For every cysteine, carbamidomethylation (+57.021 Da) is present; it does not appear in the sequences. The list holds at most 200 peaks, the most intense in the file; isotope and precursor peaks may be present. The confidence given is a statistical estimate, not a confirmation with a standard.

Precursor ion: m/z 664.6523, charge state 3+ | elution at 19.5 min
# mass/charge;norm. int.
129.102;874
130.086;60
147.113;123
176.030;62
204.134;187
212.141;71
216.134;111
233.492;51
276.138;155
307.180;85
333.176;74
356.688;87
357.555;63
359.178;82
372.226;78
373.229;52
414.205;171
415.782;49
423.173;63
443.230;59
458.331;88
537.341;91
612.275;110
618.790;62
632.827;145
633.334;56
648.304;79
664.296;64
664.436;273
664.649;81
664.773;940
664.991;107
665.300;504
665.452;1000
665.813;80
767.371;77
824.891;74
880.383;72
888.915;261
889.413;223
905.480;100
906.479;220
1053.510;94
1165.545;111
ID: SKENPRN(+0.98)FSDNQLQEGK [75%]; alternatively SKENPRNFSDN(+0.98)QLQEGK [5%]
Fragment ions for the leading candidate: 129.10 -> y1-18, 888.92 -> y15(2+), 889.41 -> y15(2+) 13C, 204.13 -> y2, 414.21 -> b7(2+), 147.11 -> y1, 1165.55 -> y10, 216.13 -> b2, 356.69 -> b6(2+), 664.65 -> prec(3+), 767.37 -> y13(2+), 333.18 -> y3, 880.38 -> y15-17(2+), 130.09 -> y1-17, 443.23 -> y4-18

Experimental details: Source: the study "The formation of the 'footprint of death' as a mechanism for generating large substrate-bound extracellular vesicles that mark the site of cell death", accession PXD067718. The sample was obtained from Homo sapiens. Sample details: strain: A431; treatment: BH3-mimetic cocktail (ABT-737 plus S63845); dose: 2.5 µM ABT-737, 0.5 µM S63845. Protease for the digest: trypsin. Acquisition details: instrument Orbitrap Eclipse, fragmentation HCD.